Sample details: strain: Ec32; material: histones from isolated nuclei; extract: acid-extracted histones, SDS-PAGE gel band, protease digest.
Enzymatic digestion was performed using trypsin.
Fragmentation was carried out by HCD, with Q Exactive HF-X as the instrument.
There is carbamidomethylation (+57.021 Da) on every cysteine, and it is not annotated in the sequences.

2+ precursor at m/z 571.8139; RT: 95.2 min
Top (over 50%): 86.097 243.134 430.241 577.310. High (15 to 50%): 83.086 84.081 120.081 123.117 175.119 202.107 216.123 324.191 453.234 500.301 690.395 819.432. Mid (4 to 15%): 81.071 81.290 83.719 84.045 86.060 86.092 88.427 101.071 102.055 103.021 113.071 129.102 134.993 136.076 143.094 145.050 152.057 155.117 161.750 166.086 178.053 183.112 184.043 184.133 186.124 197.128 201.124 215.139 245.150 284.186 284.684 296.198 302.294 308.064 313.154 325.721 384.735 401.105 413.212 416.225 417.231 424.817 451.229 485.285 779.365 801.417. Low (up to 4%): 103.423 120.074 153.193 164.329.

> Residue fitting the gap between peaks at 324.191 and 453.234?
Taking the difference yields 129.043, in agreement with glutamate (E), residue mass 129.043.

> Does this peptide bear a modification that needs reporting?
Yes, namely cyclisation to pyroglutamate on the N-terminus.

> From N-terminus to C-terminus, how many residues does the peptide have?
The peptide is 10 residues long.

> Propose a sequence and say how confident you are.
[-17.0265]-QVLELFPSAR
Assignment confidence: 99%

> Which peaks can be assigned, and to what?
84.045 (a1), 86.097 (immonium L/I), 101.071 (immonium Q), 102.055 (immonium E), 120.081 (immonium F), 175.119 (y1), 183.112 (a2), 215.139 (LE-CO internal), 243.134 (LE internal), 296.198 (a3), 324.191 (b3), 413.212 (y4-NH3), 430.241 (y4), 453.234 (b4), 577.310 (y5), 690.395 (y6), 801.417 (y7-H2O), 819.432 (y7)

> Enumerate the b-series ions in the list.
b3 and b4.

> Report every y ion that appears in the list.
y1, y4, y5, y6 and y7.